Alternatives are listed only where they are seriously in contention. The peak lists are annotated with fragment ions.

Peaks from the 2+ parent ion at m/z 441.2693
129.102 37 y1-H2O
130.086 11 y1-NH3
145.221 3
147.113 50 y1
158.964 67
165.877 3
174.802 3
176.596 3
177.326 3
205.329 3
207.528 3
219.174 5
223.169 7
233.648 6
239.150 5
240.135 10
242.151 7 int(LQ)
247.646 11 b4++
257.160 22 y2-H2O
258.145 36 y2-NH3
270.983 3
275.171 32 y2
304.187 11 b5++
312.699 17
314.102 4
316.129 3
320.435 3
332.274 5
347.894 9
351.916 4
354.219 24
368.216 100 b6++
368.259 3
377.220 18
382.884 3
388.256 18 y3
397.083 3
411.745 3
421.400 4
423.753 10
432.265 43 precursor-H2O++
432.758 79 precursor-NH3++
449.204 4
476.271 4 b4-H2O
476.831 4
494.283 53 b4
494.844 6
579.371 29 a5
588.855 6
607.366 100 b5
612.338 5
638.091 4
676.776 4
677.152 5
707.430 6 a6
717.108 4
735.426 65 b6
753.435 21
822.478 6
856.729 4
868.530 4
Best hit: RLSHLQK
Confidence: 0.80
Neutral mass: 880.524 Da

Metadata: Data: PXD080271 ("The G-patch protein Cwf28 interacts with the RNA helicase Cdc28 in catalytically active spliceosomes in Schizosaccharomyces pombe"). Species: Schizosaccharomyces pombe. Conditions of this sample: strain: h- cwf28-TAP::KanMX4; genotype: Cwf28 C-terminally TAP-tagged; material: tandem affinity purification eluate from cells; treatment: bait: Cwf28-TAP; medium: YE + 5S, 32 °C; extract: tandem affinity purification, tryptic digest. The proteins had been digested by trypsin. Instrument: LTQ Orbitrap Elite; fragmentation: HCD.